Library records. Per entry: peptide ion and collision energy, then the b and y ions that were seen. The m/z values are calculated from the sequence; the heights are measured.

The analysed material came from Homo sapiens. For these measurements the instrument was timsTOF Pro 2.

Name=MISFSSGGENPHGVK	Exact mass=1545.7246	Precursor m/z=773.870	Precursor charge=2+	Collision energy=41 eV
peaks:
- 245.132|75 "b2"
- 303.203|51 "y3"
- 332.164|36 "b3"
- 440.262|37 "y4"
- 537.314|71 "y5"
- 566.264|52 "b5"
- 651.357|48 "y6"
- 653.296|57 "b6"
- 767.339|59 "b8"
- 780.400|66 "y7"
- 837.421|38 "y8"
- 894.443|81 "y9"
- 896.382|26 "b9"
- 981.475|76 "y10"
- 1010.425|65 "b10"
- 1068.507|100 "y11"
- 1215.575|34 "y12"
- 1244.536|8 "b12"
- 1301.558|53 "b13"
- 1302.607|16 "y13"
- 1400.626|17 "b14"
- 1415.691|36 "y14"
$$$$

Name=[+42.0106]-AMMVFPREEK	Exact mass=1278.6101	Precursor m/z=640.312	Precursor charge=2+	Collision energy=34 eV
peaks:
- 376.136|98 "b3"
- 475.204|15 "b4"
- 658.352|67 "y5"
- 719.326|33 "b6"
- 805.420|100 "y6"
- 875.427|58 "b7"
- 904.489|58 "y7"
- 1004.469|29 "b8"
- 1035.529|42 "y8"
$$$$

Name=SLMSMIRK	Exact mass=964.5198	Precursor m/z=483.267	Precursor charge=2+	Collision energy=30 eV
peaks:
- 303.214|18 "y2"
- 416.298|21 "y3"
- 547.338|17 "y4"
- 634.370|100 "y5"
- 765.411|58 "y6"
- 819.422|21 "b7"
- 878.495|17 "y7"
$$$$

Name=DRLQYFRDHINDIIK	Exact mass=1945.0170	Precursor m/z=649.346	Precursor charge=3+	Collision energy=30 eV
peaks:
- 260.197|38 "y2"
- 373.281|21 "y3"
- 488.308|8 "y4"
- 547.773|37 "b8^2+"
- 616.302|36 "b9^2+"
- 729.865|18 "b11^2+"
- 787.379|20 "b12^2+"
- 837.952|37 "y13^2+"
- 843.921|100 "b13^2+"
- 900.463|34 "b14^2+"
- 967.521|26 "y8"
- 1123.622|18 "y9"
$$$$

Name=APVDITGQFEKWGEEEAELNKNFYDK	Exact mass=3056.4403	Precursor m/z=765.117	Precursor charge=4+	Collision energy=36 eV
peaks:
- 383.193|36 "b4"
- 496.277|70 "b5"
- 521.272|100 "y8^2+"
- 621.312|64 "y10^2+"
- 685.833|62 "y11^2+"
- 686.314|25 "y5"
- 814.409|43 "y6"
- 843.386|46 "y14^2+"
- 844.402|63 "b15^2+"
- 908.923|50 "b16^2+"
- 928.452|31 "y7"
- 929.473|20 "b9"
- 1000.473|59 "y16^2+"
- 1041.536|23 "y8"
- 1064.995|34 "y17^2+"
- 1138.529|36 "y18^2+"
- 1170.579|37 "y9"
- 1186.610|66 "b11"
- 1231.069|36 "y20^2+"
- 1241.616|31 "y10"
$$$$

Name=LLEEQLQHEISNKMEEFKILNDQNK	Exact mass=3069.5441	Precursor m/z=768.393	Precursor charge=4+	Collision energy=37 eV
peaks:
- 227.175|53 "b2"
- 261.156|87 "y2"
- 389.214|50 "y3"
- 485.261|97 "b4"
- 504.241|44 "y4"
- 560.311|100 "y9^2+"
- 613.319|50 "b5"
- 618.284|50 "y5"
- 731.368|50 "y6"
- 754.874|74 "y12^2+"
- 844.452|46 "y7"
- 854.462|64 "b7"
- 919.459|75 "y15^2+"
- 972.547|55 "y8"
- 976.001|47 "y16^2+"
- 976.475|79 "b16^2+"
- 991.521|58 "b8"
- 1050.009|84 "b17^2+"
- 1109.052|40 "y18^2+"
- 1119.616|37 "y9"
- 1233.647|19 "b10"
- 1293.653|69 "y21^2+"
$$$$

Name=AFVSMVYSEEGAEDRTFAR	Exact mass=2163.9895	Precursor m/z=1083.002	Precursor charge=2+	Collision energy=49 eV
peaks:
- 635.322|96 "b6"
- 650.373|51 "y5"
- 765.400|73 "y6"
- 798.385|68 "b7"
- 885.417|100 "b8"
- 1143.503|38 "b10"
- 1367.619|23 "y12"
$$$$

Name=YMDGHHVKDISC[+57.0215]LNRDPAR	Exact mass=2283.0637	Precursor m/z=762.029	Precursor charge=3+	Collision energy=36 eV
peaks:
- 343.209|100 "y3"
- 410.138|20 "b3"
- 544.767|31 "y9^2+"
- 601.309|16 "y10^2+"
- 604.218|9 "b5"
- 614.337|16 "y5"
- 658.822|17 "y11^2+"
- 722.870|29 "y12^2+"
- 741.277|12 "b6"
- 772.404|22 "y13^2+"
- 840.346|12 "b7"
- 840.934|53 "y14^2+"
- 841.464|20 "y7"
- 909.463|5 "y15^2+"
- 968.441|17 "b8"
- 971.438|19 "b16^2+"
- 995.487|9 "y17^2+"
- 1055.483|16 "b18^2+"
- 1083.468|9 "b9"
- 1201.611|19 "y10"
$$$$

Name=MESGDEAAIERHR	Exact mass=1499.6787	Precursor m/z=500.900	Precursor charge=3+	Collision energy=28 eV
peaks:
- 312.178|73 "y2"
- 355.706|63 "y5^2+"
- 405.144|34 "b4"
- 426.744|100 "y7^2+"
- 491.265|81 "y8^2+"
- 548.778|85 "y9^2+"
- 649.213|72 "b6"
- 710.406|95 "y5"
- 791.288|55 "b8"
- 852.480|8 "y7"
- 981.522|85 "y8"
- 1033.414|63 "b10"
- 1096.549|40 "y9"
- 1189.515|23 "b11"
$$$$

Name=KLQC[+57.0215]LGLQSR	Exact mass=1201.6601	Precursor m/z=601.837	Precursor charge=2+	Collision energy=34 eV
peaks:
- 370.245|63 "b3"
- 503.294|63 "y4"
- 560.315|73 "y5"
- 673.399|100 "y6"
- 700.381|55 "b6"
- 813.465|33 "b7"
- 833.430|32 "y7"
- 941.524|30 "b8"
- 961.488|44 "y8"
- 1074.572|38 "y9"
$$$$

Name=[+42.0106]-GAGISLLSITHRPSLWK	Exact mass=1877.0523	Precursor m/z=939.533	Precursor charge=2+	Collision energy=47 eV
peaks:
- 428.214|100 "b5"
- 541.298|39 "b6"
- 1024.569|46 "y8"
- 1137.653|36 "y9"
- 1224.685|39 "y10"
- 1248.706|40 "b12"
- 1432.791|50 "b14"
- 1450.853|40 "y12"
$$$$

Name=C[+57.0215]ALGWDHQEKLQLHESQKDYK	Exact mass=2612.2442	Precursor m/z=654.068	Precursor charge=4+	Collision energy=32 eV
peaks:
- 232.075|48 "b2"
- 310.176|100 "y2"
- 345.159|59 "b3"
- 402.181|45 "b4"
- 425.203|17 "y3"
- 553.298|39 "y4"
- 574.291|82 "y9^2+"
- 588.260|39 "b5"
- 613.275|37 "b10^2+"
- 638.320|35 "y10^2+"
- 669.817|61 "b11^2+"
- 681.357|28 "y5"
- 703.287|97 "b6"
- 758.910|64 "y12^2+"
- 768.389|37 "y6"
- 823.431|58 "y13^2+"
- 840.346|37 "b7"
- 858.917|37 "b14^2+"
- 887.460|25 "y14^2+"
- 897.431|40 "y7"
- 955.990|66 "y15^2+"
- 1034.490|33 "y8"
$$$$

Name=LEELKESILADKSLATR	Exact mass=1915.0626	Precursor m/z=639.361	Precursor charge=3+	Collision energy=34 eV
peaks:
- 243.134|27 "b2"
- 338.211|39 "y6^2+"
- 347.204|58 "y3"
- 372.177|28 "b3"
- 395.725|87 "y7^2+"
- 431.243|44 "y8^2+"
- 460.288|38 "y4"
- 471.761|45 "b8^2+"
- 485.261|20 "b4"
- 487.785|100 "y9^2+"
- 544.327|43 "y10^2+"
- 547.320|49 "y5"
- 587.843|50 "y11^2+"
- 613.356|11 "b5"
- 652.364|47 "y12^2+"
- 675.415|51 "y6"
- 685.382|32 "b12^2+"
- 716.412|78 "y13^2+"
- 728.898|38 "b13^2+"
- 742.398|32 "b6"
- 772.954|29 "y14^2+"
- 790.442|75 "y7"
- 829.430|32 "b7"
- 837.475|50 "y15^2+"
- 861.479|41 "y8"
- 901.997|46 "y16^2+"
- 942.514|43 "b8"
- 974.563|28 "y9"
- 1055.598|25 "b9"
- 1087.647|28 "y10"
- 1126.635|29 "b10"
- 1174.679|29 "y11"
- 1303.722|14 "y12"
$$$$

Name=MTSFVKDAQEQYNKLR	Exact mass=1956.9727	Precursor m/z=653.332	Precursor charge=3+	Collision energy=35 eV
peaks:
- 233.095|40 "b2"
- 320.127|44 "b3"
- 347.206|56 "y5^2+"
- 411.235|78 "y6^2+"
- 416.298|38 "y3"
- 475.756|100 "y7^2+"
- 530.341|47 "y4"
- 539.786|28 "y8^2+"
- 569.266|22 "b10^2+"
- 632.818|35 "y10^2+"
- 633.295|34 "b11^2+"
- 693.404|54 "y5"
- 696.865|82 "y11^2+"
- 746.399|50 "y12^2+"
- 809.386|60 "b7"
- 819.934|63 "y13^2+"
- 821.463|37 "y6"
- 863.450|83 "y14^2+"
- 880.423|8 "b8"
- 892.438|53 "b15^2+"
- 913.973|57 "y15^2+"
- 950.505|49 "y7"
- 1008.482|33 "b9"
- 1078.564|39 "y8"
- 1137.525|49 "b10"
- 1149.601|48 "y9"
- 1264.628|33 "y10"
- 1265.583|6 "b11"
- 1392.723|18 "y11"
- 1491.791|6 "y12"
$$$$